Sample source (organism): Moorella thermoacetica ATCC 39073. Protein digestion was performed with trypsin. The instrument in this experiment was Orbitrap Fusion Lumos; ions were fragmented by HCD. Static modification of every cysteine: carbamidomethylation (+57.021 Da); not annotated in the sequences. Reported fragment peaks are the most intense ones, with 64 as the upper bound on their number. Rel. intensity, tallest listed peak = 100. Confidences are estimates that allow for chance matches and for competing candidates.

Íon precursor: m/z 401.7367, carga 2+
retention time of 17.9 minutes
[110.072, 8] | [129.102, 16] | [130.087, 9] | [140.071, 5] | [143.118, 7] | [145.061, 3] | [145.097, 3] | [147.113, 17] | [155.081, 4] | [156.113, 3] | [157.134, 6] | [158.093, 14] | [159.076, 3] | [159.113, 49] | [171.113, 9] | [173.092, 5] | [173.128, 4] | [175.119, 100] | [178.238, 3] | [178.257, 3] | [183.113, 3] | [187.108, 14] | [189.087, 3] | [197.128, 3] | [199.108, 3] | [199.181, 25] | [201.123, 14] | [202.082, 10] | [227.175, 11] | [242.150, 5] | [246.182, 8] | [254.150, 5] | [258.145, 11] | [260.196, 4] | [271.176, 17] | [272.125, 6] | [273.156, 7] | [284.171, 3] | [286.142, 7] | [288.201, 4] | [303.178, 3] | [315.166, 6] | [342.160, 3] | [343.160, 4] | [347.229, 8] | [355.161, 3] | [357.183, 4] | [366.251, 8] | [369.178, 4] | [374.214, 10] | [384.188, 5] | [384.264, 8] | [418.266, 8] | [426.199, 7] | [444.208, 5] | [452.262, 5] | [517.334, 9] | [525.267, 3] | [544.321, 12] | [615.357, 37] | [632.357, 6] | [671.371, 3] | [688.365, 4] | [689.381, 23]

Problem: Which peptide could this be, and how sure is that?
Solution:
1. LGDVATVK | 99%

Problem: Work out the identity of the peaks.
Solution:
ion	m/z
y7	689.38
y1	147.11
y1-H2O	129.10
y4-NH3 2+	201.12
a3	258.15
b2	171.11
y1-NH3	130.09
y5	517.33
y2	246.18
y3	347.23
y4	418.27
a2	143.12
b3	286.14
int. GDV	272.13
y6	632.36
int. GDVA	343.16
y7-H2O	671.37
Likely co-fragmented peptide: SVAGIAGAR (2+, m/z 401.23): y1 175.12, b2 187.11, y3 303.18, b4 315.17, y4 374.21, y6 544.32, y7 615.36